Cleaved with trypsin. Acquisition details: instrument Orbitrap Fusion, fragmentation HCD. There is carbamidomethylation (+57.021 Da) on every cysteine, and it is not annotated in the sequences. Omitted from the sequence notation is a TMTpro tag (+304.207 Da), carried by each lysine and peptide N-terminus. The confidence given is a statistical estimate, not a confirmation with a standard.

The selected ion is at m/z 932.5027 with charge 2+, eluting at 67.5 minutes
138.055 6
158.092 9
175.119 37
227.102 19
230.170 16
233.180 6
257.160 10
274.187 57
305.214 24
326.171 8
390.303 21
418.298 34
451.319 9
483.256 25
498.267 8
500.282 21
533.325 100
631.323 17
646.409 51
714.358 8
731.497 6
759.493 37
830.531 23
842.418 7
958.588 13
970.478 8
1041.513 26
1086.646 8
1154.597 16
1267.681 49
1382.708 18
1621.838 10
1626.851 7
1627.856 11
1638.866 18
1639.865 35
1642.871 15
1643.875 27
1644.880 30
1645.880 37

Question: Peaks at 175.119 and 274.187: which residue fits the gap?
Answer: Spacing 99.068 -> valine (V), residue mass 99.068.

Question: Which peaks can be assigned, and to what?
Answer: 158.092 y1-17, 175.119 y1, 227.102 PE internal, 257.160 y2-17, 274.187 y2, 305.214 intact tag, 326.171 PEV internal, 390.303 a1, 418.298 b1, 483.256 y4-17, 500.282 y4, 533.325 b2, 631.323 y5, 646.409 b3, 714.358 y6-64, 731.497 a4, 759.493 b4, 830.531 b5, 842.418 y7-64, 958.588 b6, 970.478 y8-64, 1041.513 y9-64, 1086.646 b7, 1154.597 y10-64, 1267.681 y11-64, 1382.708 y12-64

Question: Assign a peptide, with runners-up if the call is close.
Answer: LDLIAQQM[Oxidation]MPEVR - 95% / LDLIAQQMM[Oxidation]PEVR - 5%

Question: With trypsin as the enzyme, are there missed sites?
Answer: It has none.

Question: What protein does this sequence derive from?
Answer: V-type proton ATPase subunit E 1 (Atp6v1e1, Q6PCU2), residues 200 to 212.

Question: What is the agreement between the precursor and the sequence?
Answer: m/z (calc) = 932.5032; error = -0.6 ppm.

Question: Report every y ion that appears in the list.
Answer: y1, y2, y4 and y5.